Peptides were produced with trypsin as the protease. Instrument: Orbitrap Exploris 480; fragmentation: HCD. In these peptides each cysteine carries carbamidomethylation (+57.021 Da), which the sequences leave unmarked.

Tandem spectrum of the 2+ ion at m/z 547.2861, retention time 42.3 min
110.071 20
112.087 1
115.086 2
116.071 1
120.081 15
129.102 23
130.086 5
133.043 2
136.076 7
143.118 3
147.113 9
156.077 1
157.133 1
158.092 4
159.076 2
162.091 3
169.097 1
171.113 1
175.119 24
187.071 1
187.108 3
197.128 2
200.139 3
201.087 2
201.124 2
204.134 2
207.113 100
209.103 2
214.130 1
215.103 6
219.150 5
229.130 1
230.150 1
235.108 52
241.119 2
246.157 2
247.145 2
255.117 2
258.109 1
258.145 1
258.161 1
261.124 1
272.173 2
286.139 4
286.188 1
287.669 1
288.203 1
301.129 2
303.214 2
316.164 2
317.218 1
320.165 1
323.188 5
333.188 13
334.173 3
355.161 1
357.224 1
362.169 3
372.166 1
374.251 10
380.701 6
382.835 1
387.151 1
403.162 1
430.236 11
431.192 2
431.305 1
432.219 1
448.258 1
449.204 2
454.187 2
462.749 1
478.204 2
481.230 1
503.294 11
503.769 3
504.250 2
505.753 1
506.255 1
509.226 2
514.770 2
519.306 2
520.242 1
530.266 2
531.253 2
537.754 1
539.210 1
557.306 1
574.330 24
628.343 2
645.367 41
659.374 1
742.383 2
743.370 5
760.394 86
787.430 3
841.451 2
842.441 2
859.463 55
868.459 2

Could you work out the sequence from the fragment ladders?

Charge 2+ and m/z 547.2861 put the neutral mass of the precursor at 1092.558 Da.

y series (read from the C-terminus; start 19.018, water plus a proton):
y1 175.119: +156.101 = R
y2 303.214: +128.095 = K
y3 374.251: +71.037 = A
y4 503.294: +129.043 = E
y5 574.330: +71.036 = A
y6 645.367: +71.037 = A
y7 760.394: +115.027 = D
y8 859.463: +99.069 = V
From the last y ion to the intact peptide (MH+): 234.10 = a gap that could be A + Y, or F + S, or H + P

We read the b series from the N-terminus, starting from a proton (1.007):
b2 235.108: +234.101 = a gap that could be A + Y, or F + S, or H + P
b3 334.173: +99.065 = V
b4 449.204: +115.031 = D
b5 520.242: +71.038 = A

Together the steps give {234.101}VDAAEAKR, with each open stretch written as its mass.

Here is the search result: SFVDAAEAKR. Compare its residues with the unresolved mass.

The gap of 234.101 is SF, calculated 234.100.
The peptide's calculated mass is 1092.556 Da.

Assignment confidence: 99%
Fragment annotation: a2 at 207.113, y7 at 760.394, y8 at 859.463, b2 at 235.108, y6 at 645.367, y1 at 175.119, y5 at 574.330, immonium F at 120.081, y4 at 503.294, y8++ at 430.236, y3 at 374.251, internal VD at 215.103, y7++ at 380.701, y7-NH3 at 743.370, y6++ at 323.188, internal FV-CO at 219.150, internal VDA at 286.139, y1-NH3 at 158.092, y9++ at 503.769, internal VD-CO at 187.108, internal FVD at 362.169, internal AK at 200.139, b3 at 334.173, y8-NH3 at 842.441, y2 at 303.214, y7-H2O at 742.383, b4 at 449.204, y8-H2O at 841.451, internal AE at 201.087, internal DA-CO at 159.076, b3-H2O at 316.164, y6-NH3 at 628.343, internal FV at 247.145, b4-H2O at 431.192, y3-NH3 at 357.224, internal DAA at 258.109, y2-NH3 at 286.188, internal DA at 187.071, immonium R-NH3 at 112.087, y5++ at 287.669, b5 at 520.242, internal DAAE at 387.151, y5-NH3 at 557.306